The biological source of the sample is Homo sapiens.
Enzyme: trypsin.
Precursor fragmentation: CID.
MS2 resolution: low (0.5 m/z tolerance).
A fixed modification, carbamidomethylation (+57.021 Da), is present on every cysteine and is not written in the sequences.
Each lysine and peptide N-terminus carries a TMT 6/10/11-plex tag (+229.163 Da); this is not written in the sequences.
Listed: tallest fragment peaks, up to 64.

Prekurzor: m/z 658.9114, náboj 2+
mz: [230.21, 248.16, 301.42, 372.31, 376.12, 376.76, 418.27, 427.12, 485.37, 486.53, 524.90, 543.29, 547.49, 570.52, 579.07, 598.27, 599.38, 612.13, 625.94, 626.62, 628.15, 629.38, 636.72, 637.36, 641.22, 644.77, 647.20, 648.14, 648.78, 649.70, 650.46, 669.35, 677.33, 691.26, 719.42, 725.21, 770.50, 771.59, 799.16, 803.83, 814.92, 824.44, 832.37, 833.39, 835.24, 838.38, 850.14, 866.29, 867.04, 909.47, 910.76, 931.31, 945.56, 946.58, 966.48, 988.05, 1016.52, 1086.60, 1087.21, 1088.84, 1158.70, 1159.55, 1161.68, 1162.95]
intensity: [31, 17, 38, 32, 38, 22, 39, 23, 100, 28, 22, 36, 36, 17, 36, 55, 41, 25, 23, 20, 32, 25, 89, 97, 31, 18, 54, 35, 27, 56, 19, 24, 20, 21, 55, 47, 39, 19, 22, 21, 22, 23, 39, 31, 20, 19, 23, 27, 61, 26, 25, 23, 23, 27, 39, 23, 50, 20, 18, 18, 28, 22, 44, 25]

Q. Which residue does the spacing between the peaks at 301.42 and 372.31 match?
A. The step is 70.89; alanine (A) has residue mass 71.04 and matches it.

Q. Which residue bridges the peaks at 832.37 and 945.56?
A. The step is 113.19; leucine or isoleucine (L/I) has residue mass 113.08 and matches it.

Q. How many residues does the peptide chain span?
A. 11 residues long.

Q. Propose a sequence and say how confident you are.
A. AAILATTLTGR (confidence 0.99)

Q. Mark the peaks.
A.
485.37,b3
649.70,p-18^2
598.27,b4
719.42,y7
1016.52,y10
770.50,b6
832.37,y8
301.42,b1
547.49,y5
372.31,b2
486.53,b3+i
669.35,b5
945.56,y9
771.59,b6+i
570.52,a4

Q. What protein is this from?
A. Centrosomal protein of 89 kDa (CEP89, Q96ST8), residues 54 to 64.

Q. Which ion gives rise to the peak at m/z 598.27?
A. The signal at m/z 598.27 corresponds to b4, namely the first 4 residues (AAIL), charge 1+.